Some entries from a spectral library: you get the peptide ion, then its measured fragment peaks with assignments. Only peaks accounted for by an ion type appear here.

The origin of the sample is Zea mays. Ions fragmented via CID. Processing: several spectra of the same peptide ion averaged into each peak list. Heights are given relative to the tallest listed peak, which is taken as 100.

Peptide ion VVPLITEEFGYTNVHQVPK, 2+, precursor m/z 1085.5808
244.16	13	y2
324.22	9	internal PLI
343.23	11	y3
409.27	14	b4
522.36	16	b5
554.31	8	internal PLITE
608.34	20	y5
623.40	11	b6
683.35	13	internal PLITEE
752.45	10	b7
821.45	9	y7
881.49	13	b8
922.50	15	y8
986.50	100	y17(2+)
1077.06	14	precursor-17(2+)
1142.58	19	y10
1289.65	8	y11
1290.65	9	y11 iso1
Certainty: 99%

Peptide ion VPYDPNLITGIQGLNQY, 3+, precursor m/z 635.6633
293.11	7	y2-17
310.13	6	y2
400.21	9	internal TGIQ
407.15	11	y3-17
424.18	8	y3
438.26	6	internal PNLI
440.20	8	internal DPNL
475.21	18	b4
520.23	6	y4-17
572.26	7	b5
577.25	8	y5-17
587.24	9	internal PYDPN
594.28	7	y5
686.30	81	b6
700.32	25	internal PYDPNL
705.31	12	y6-17
722.34	14	y6
771.39	25	a7
782.36	6	b7-17
799.39	100	b7
875.42	6	y8-17
884.47	5	a8
892.44	6	y8
912.47	27	b8
976.46	7	y9-17
993.49	10	y9
1013.52	6	b9
1070.54	22	b10
1183.63	6	b11
Certainty: 99%